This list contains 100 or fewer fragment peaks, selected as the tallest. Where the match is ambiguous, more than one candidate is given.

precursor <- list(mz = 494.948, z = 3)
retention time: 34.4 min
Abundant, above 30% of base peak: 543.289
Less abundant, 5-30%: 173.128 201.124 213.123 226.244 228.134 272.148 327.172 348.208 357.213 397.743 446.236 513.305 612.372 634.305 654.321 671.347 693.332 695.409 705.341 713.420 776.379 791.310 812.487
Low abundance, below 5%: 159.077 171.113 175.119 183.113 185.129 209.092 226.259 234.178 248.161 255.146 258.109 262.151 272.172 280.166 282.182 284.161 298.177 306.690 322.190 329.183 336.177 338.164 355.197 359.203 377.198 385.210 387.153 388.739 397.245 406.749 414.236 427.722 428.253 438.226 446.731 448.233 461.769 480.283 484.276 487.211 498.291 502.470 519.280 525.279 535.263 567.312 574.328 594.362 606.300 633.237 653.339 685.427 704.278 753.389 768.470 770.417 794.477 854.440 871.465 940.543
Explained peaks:
175.12,y1
272.17,y2
359.20,y3
446.24,y4
543.29,y5
272.15,y5^2
671.35,y6
336.18,y6^2
770.42,y7
871.47,y8
414.24,b4
513.31,b5
612.37,b6
306.69,b6^2
713.42,b7
357.21,b7^2
812.49,b8
406.75,b8^2
940.54,b9
255.15,y2-17
525.28,y5-18
653.34,y6-18
654.32,y6-17
327.17,y6-18^2
753.39,y7-17
377.20,y7-17^2
854.44,y8-17
427.72,y8-17^2
594.36,b6-18
298.18,b6-17^2
695.41,b7-18
348.21,b7-18^2
794.48,b8-18
397.74,b8-18^2
461.77,b9-18^2
685.43,a7
173.13,internal-TV-28
183.11,internal-TV-18
201.12,internal-TV
228.13,internal-VQ
329.18,internal-TVQ
385.21,internal-SPTV
397.25,internal-PTVV
428.25,internal-VTVQ
498.29,internal-PTVVT
Shortlist:
- KSPTVVTVQPSSPR - secure, 99%
Modified residues: none | Calculated monoisotopic mass: 1481.8202 Da | Matched intensity: 73% | Observed mass: 1481.822 Da

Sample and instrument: The sample was taken from Arabidopsis thaliana. Phosphopeptides enriched by HAMMOC (hydroxy acid-modified metal oxide chromatography); label-free quantification by data-dependent acquisition on a Q Exactive. Experimental condition: strain: Col-0; genotype: wild type; material: shoot; treatment: abscisic acid (ABA); dose: 50 µM; time: 90 min; extract: phosphopeptide enrichment (HAMMOC). Peptides were generated by digestion with trypsin. Which instrument and fragmentation? Q Exactive and HCD.